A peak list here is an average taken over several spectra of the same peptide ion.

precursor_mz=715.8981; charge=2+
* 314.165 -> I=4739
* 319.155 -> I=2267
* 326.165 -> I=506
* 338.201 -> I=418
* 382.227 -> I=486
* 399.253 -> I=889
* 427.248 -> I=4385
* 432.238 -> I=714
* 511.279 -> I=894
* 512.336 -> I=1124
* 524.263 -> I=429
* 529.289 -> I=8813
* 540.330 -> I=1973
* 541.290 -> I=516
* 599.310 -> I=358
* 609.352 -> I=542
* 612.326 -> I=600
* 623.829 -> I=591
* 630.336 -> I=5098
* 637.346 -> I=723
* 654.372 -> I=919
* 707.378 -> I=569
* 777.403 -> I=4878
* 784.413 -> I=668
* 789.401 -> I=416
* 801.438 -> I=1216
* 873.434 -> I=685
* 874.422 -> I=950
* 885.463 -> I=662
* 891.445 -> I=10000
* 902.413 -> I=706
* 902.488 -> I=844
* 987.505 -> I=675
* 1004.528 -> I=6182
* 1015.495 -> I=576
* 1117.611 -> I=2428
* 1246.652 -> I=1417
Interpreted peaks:
y3 +N(deam)GK 319.16
y4 +I 432.24
y5 +P 529.29
y6 +T 630.34
y7 +F 777.40
y8 +N 891.45
y9 +L 1004.53
y10 +L 1117.61
y11 +E 1246.65
y11++ 623.83
b3 +ALE 314.17
b4 +L 427.25
b5 +L 540.33
b6 +N 654.37
b7 +F 801.44
b8 +T 902.49
y6-H2O 612.33
y8-H2O 873.43
y8-NH3 874.42
y9-NH3 987.51
b6-NH3 637.35
b7-NH3 784.41
b8-NH3 885.46
a4 399.25
a5 512.34
parent-NH3++ 707.38
int. PIN(deam) 326.17
Likeliest peptide: ALELLNFTPIN(deam)GK
Certainty: very high
Lower-ranked matches: -
Elemental formula: C66H107N15O20
Theoretical neutral mass: 1429.7817 Da
Explained intensity: 92%
Residues whose order the peaks leave open: A1-L2, N11-K13

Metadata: The sample originates from Zea mays. The method of fragmentation was CID.